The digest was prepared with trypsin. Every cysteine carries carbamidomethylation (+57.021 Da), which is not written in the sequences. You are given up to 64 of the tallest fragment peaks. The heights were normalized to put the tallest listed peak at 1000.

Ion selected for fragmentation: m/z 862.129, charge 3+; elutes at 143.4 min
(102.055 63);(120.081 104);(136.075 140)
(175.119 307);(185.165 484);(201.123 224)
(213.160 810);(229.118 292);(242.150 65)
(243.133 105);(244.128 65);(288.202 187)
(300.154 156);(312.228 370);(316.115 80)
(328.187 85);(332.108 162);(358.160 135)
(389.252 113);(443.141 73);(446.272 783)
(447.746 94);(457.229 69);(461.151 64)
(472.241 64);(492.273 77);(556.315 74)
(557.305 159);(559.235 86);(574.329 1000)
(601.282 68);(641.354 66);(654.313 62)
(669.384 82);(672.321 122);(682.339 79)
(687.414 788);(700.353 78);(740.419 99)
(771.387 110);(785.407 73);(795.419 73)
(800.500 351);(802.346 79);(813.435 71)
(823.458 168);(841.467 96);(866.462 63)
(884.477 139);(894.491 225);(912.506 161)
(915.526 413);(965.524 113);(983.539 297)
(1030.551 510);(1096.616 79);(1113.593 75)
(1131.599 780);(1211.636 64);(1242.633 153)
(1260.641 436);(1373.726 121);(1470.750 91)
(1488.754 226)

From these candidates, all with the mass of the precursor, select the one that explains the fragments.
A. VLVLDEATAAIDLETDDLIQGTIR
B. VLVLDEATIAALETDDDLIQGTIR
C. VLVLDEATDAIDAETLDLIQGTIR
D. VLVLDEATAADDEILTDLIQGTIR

Best fit: A
b and y ions with a match: 21 for A, 16 for B, 13 for C and 15 for D.

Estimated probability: 0.99
Peak assignments: y1 at 175.119, y2 at 288.202, y3 at 389.252, y4 at 446.272, y5 at 574.329, y6 at 687.414, y7 at 800.500, y8 at 915.526, y9 at 1030.551, y10 at 1131.599, y11 at 1260.641, y12 at 1373.726, y13 at 1488.754, b2 at 213.160, b3 at 312.228, b6 at 669.384, b7 at 740.419, b8 at 841.467, b9 at 912.506, b10 at 983.539, b11 at 1096.616, y5-H2O at 556.315, y5-NH3 at 557.305, y10-H2O at 1113.593, y11-H2O at 1242.633, y13-H2O at 1470.750, b8-H2O at 823.458, b9-H2O at 894.491, b10-H2O at 965.524, a2 at 185.165, LD-CO internal at 201.123, LD internal at 229.118, IQ internal at 242.150, LE internal at 243.133, ATA internal at 244.128, AID internal at 300.154, DEA internal at 316.115, VLD internal at 328.187, TDD internal at 332.108, LDE internal at 358.160, VLDE internal at 457.229, ETDD internal at 461.151, immonium E at 102.055